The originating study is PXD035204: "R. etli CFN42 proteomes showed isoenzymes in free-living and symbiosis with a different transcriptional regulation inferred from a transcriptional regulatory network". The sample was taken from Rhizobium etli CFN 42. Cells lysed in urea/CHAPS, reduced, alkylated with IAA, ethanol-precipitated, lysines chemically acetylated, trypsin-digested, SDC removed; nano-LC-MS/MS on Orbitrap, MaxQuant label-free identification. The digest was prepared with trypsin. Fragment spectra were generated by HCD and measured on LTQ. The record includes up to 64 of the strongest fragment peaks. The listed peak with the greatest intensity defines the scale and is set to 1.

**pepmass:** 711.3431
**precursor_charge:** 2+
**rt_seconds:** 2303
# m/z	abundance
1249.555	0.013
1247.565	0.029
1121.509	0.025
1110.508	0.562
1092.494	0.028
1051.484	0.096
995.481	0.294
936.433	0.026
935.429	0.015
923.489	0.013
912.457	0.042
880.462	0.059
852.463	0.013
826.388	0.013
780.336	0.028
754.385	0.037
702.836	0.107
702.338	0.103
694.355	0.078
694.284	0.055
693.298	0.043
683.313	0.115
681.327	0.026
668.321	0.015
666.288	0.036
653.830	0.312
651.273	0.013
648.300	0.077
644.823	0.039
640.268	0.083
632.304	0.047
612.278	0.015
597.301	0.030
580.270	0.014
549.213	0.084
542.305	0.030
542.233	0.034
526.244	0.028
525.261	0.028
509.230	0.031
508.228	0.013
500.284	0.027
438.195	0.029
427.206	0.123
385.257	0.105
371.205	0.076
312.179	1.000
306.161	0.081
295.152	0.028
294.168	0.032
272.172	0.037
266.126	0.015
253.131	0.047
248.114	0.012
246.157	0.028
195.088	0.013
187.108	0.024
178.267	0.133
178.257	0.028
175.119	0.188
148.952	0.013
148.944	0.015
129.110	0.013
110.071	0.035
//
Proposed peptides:
1. DVRPESPVN[+0.9840]DHR: secure, 98%
Formula: C58H92N20O22
Backbone bonds with an ion: 7 of 11
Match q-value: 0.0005
Taxon: Rhizobium etli
Measured neutral mass: 1420.672 Da
Residues whose order the peaks leave open: V2-R3, P4-E5, S6-V8
Fragment matches: 175.12: y1 +R | 312.18: y2 +H | 427.21: y3 +D | 542.23: y4 +N[+0.9840] | 1051.48: y9 | 526.24: y9^2 | 653.83: y11^2 +VR | 371.21: b3 +DVR | 597.30: b5 +PE | 880.46: b8 +SPV | 995.48: b9 +N[+0.9840] | 1110.51: b10 +D | 1247.57: b11 +H | 294.17: y2-18 | 295.15: y2-17 | 644.82: y11-18^2 | 580.27: b5-17 | 1092.49: b10-18 | 187.11: a2 | 852.46: a8 | 702.34: parent-18^2 | 702.84: parent-17^2 | 110.07: immonium H